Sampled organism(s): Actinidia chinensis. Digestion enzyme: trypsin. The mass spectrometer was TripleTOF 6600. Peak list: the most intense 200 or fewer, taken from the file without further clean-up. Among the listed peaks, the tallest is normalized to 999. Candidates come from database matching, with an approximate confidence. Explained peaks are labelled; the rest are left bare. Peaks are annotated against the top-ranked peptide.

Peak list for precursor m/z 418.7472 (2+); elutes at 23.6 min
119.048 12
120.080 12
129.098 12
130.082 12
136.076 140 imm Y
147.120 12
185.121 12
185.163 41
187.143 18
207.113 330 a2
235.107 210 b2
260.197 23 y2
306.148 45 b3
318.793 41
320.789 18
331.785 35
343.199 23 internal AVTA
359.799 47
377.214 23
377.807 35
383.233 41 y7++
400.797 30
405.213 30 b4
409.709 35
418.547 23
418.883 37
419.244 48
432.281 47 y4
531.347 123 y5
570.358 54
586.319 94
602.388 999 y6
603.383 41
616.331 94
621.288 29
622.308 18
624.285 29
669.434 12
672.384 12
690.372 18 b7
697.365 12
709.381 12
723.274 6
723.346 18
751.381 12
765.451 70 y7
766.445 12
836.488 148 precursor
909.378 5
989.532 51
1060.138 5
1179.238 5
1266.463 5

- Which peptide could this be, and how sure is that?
  AYAVTALK
Est. probability: 0.99

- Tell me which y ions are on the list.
  y2, y4, y5, y6 and y7.

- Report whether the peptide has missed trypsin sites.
  It has none.